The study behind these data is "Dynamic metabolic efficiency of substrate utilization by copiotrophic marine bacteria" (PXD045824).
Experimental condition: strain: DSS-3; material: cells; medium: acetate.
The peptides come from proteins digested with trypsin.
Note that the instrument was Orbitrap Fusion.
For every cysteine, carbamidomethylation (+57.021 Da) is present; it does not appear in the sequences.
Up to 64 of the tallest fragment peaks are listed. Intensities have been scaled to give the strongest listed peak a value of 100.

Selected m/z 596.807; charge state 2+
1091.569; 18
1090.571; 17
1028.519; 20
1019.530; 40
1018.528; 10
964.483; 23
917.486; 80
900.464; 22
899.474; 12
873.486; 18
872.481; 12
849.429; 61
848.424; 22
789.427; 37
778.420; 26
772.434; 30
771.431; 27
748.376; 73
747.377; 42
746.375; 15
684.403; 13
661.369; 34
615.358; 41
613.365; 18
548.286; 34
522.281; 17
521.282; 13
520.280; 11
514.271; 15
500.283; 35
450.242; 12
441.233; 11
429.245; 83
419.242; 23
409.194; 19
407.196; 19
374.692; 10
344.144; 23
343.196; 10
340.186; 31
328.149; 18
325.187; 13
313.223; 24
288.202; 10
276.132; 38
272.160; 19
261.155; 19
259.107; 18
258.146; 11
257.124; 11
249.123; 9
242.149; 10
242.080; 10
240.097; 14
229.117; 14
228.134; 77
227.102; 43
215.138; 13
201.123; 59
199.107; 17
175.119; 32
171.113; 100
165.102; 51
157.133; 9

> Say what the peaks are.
{"175.119": "y1", "259.107": "b2-NH3", "276.132": "b2", "288.202": "y2", "419.242": "y3", "450.242": "y7-H2O 2+", "514.271": "y8-H2O 2+", "548.286": "y4", "661.369": "y5", "789.427": "y6", "899.474": "y7-H2O", "900.464": "y7-NH3", "917.486": "y7", "1028.519": "y8-NH3"}

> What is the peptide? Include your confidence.
FQQQIEMLR (confidence 99%)
Probably co-isolated: DIDAYGGLVNR, charge 2, m/z 596.80; its peaks: b2 229.117, b3 344.144, y6 615.358, y7 778.420, y9 964.483